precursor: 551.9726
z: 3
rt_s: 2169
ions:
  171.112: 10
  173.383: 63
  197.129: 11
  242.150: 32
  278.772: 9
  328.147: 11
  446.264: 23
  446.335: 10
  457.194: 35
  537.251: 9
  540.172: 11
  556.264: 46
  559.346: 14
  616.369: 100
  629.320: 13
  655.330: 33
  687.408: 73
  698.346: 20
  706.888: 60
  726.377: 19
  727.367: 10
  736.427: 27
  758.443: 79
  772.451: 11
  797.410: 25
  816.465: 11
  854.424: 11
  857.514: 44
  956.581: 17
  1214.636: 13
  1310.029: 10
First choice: GAIPTEEVVAAGLVEAK - high
Modifications: none
Chemical formula: C73H124N18O25
Calculated monoisotopic mass: 1652.8985 Da
Error: -1.5 ppm
Bond coverage: 8 of 16
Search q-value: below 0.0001
Precursor neutral mass: 1652.896 Da
Peaks accounted for: 171.112 -> VA internal, 242.150 -> b3, 446.264 -> y4, 457.194 -> PTEE internal, 556.264 -> PTEEV internal, 559.346 -> y5, 616.369 -> y6, 655.330 -> PTEEVV internal, 687.408 -> y7, 698.346 -> b7, 706.888 -> y14^2, 758.443 -> y8, 797.410 -> b8, 857.514 -> y9, 956.581 -> y10

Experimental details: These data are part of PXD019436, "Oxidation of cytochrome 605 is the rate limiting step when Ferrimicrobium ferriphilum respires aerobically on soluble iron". The sample comes from Ferrimicrobium acidiphilum DSM 19497. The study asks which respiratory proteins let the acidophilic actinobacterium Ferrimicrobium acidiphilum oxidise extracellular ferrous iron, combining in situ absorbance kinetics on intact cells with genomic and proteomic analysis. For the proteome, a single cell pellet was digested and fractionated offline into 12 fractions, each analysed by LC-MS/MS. Sample conditions: strain: DSM 19497; material: cells. Digestion enzyme: trypsin. These are HCD spectra acquired on Orbitrap Fusion.